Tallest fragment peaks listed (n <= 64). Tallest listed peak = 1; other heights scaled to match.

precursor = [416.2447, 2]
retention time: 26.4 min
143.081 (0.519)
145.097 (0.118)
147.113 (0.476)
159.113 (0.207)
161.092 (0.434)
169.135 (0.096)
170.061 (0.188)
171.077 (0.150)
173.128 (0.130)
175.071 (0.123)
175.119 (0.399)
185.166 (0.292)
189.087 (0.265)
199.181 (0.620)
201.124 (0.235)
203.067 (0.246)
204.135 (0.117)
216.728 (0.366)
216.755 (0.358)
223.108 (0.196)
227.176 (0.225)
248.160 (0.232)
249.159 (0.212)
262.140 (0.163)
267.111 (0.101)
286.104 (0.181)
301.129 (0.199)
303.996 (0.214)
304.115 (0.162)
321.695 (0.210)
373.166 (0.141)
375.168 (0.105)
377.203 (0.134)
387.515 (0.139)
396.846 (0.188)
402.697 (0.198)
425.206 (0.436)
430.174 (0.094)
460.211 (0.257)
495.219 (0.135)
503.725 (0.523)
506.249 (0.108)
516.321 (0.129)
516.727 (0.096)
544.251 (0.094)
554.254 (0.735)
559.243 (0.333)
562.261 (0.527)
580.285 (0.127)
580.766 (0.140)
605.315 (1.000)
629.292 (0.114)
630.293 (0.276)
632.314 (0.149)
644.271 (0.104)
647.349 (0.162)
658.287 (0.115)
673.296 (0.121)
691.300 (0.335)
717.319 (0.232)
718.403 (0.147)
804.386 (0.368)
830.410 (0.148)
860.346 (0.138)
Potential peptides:
- IIVEETK (0.99)
PTMs: none
Calculated mass: 830.4749 Da
Explained intensity: 19%
Bond coverage: 6 of 6
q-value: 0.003
Protein's organism: Bos taurus
Measured neutral mass: 830.475 Da
Order not shown by the fragments: none
Fragment annotation:
143.081 (0.519) <?>
145.097 (0.118) <?>
147.113 (0.476) <y1>
159.113 (0.207) <?>
161.092 (0.434) <?>
169.135 (0.096) <?>
170.061 (0.188) <?>
171.077 (0.150) <?>
173.128 (0.130) <?>
175.071 (0.123) <?>
175.119 (0.399) <?>
185.166 (0.292) <?>
189.087 (0.265) <?>
199.181 (0.620) <a2>
201.124 (0.235) <?>
203.067 (0.246) <?>
204.135 (0.117) <?>
216.728 (0.366) <?>
216.755 (0.358) <?>
223.108 (0.196) <?>
227.176 (0.225) <b2>
248.160 (0.232) <y2>
249.159 (0.212) <?>
262.140 (0.163) <?>
267.111 (0.101) <?>
286.104 (0.181) <?>
301.129 (0.199) <?>
303.996 (0.214) <?>
304.115 (0.162) <?>
321.695 (0.210) <?>
373.166 (0.141) <?>
375.168 (0.105) <?>
377.203 (0.134) <y3>
387.515 (0.139) <?>
396.846 (0.188) <?>
402.697 (0.198) <?>
425.206 (0.436) <?>
430.174 (0.094) <?>
460.211 (0.257) <?>
495.219 (0.135) <?>
503.725 (0.523) <?>
506.249 (0.108) <y4>
516.321 (0.129) <?>
516.727 (0.096) <?>
544.251 (0.094) <?>
554.254 (0.735) <?>
559.243 (0.333) <?>
562.261 (0.527) <?>
580.285 (0.127) <?>
580.766 (0.140) <?>
605.315 (1.000) <y5>
629.292 (0.114) <?>
630.293 (0.276) <?>
632.314 (0.149) <?>
644.271 (0.104) <?>
647.349 (0.162) <?>
658.287 (0.115) <?>
673.296 (0.121) <?>
691.300 (0.335) <?>
717.319 (0.232) <?>
718.403 (0.147) <y6>
804.386 (0.368) <?>
830.410 (0.148) <?>
860.346 (0.138) <?>

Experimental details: This sample is of Bos taurus origin. Experimental condition: material: hypothalamic arcuate nucleus. Cleavage enzyme: trypsin. Fragment spectra were generated by HCD and measured on Q Exactive HF.